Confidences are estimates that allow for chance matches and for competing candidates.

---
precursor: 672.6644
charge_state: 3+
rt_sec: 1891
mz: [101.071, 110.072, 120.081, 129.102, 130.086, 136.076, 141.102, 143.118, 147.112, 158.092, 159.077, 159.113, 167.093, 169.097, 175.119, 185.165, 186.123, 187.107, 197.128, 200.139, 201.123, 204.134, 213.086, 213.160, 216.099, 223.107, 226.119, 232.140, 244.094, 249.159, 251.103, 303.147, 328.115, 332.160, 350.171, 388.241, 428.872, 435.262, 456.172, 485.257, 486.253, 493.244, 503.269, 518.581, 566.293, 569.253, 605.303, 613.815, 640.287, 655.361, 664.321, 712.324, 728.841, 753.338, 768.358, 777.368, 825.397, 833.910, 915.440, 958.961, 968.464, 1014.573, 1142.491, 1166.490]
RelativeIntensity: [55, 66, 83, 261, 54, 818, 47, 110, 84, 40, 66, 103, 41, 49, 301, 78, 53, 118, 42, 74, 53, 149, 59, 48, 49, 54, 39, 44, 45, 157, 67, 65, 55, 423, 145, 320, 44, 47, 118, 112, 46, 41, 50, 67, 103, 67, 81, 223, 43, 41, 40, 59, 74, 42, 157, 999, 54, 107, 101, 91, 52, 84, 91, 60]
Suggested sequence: VSYIPDDQIAQGPEN(deam)GRR
Probability correct: 98%
PTMs: deamidation on N15 | Elemental formula: C85H134N26O31 | Matched intensity: 67% | Cleavages seen: 10 of 17 | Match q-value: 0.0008 | Source protein: Insulin-like growth factor 2 mRNA-binding protein 1 (IGF2BP1, A0A3Q2GZQ1) | Protein positions: 151-168 | Order taken from the database: Q8-I9, A10-E14, G16-R17
Peak labels:
y1	175.119
y3	388.241
y4	503.269
y9^2+	493.244
y11^2+	613.815
y13^2+	728.841
y14^2+	777.368
y15^2+	833.910
y16^2+	915.440
y17^2+	958.961
b2	187.107
b3	350.171
y1-NH3	158.092
y4-H2O	485.257
y11-NH3^2+	605.303
y14-H2O^2+	768.358
y15-NH3^2+	825.397
b2-H2O	169.097
b3-H2O	332.160
a2	159.113
internal PD	213.086
internal DQ-CO	216.099
internal SY-CO	223.107
internal DQ	244.094
internal SY	251.103
internal PDD	328.115
internal PDDQ	456.172
internal PDDQI	569.253
Imm-Q	101.071
Imm-Y	136.076

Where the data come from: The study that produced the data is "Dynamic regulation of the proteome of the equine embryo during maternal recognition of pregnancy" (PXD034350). The sample was obtained from Equus caballus. Experimental condition: material: embryo (conceptus). Proteolysis was carried out with trypsin. Note that the data were acquired on Q Exactive HF with HCD fragmentation.